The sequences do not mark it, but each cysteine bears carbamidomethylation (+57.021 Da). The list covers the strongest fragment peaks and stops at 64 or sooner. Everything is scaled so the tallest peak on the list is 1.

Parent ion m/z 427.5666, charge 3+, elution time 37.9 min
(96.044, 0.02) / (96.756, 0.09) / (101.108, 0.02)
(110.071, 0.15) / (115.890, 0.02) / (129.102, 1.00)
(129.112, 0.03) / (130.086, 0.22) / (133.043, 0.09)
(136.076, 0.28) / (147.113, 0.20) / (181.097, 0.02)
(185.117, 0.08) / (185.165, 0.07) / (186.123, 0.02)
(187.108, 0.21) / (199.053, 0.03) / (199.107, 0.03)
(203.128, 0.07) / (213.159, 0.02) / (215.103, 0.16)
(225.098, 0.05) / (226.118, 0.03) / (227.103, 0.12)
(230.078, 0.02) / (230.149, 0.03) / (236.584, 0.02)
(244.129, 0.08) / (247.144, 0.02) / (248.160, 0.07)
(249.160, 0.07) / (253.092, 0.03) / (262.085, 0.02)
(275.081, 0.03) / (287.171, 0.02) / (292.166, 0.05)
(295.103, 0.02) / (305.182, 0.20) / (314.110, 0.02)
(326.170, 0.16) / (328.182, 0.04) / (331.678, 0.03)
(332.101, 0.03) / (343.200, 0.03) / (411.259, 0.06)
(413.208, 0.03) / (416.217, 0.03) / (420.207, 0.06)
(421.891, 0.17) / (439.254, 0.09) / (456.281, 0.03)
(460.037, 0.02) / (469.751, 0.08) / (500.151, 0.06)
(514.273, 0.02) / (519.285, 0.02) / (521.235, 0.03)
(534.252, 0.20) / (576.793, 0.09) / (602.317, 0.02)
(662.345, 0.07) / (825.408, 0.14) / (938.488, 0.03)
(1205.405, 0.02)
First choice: KDVLYKNDGTK (confidence 0.99)
Chemical formula: C56H93N15O19
Precursor mass error: +0.6 ppm
Intensity explained: 77%
Bond coverage: 10 of 10
Source protein: GOLD domain-containing protein (TRIADDRAFT_6732, B3S6D8)
Position in protein: 58-68
Stretches of unproven order: none
Ion assignments: 129.102 (y1-H2O); 136.076 (imm(Y)); 130.086 (y1-NH3); 187.108 (int DV-CO); 147.113 (y1); 534.252 (y5); 305.182 (y3); 421.891 (precursor-NH3^3+); 326.170 (b3-NH3); 215.103 (int DV); 825.408 (y7); 227.103 (b2-NH3); 439.254 (b4-NH3); 576.793 (y10^2+); 244.129 (b2); 469.751 (y8^2+); 662.345 (y6); 248.160 (y2); 185.165 (int VL-CO); 420.207 (y4); 292.166 (int YK); 226.118 (b2-H2O); 521.235 (int YKND); 331.678 (y6^2+); 456.281 (b4); 230.149 (y2-H2O); 938.488 (y8); 343.200 (b3); 413.208 (y7^2+); 230.078 (int ND); 287.171 (y3-H2O); 519.285 (y9^2+); 602.317 (b5-NH3); 101.108 (a1); 213.159 (int VL)

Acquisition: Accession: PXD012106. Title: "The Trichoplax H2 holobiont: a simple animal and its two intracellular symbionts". Species sampled: Trichoplax sp. H2. Experimental condition: material: whole animals. The sample was digested using trypsin. Fragmentation: HCD; instrument: Q Exactive.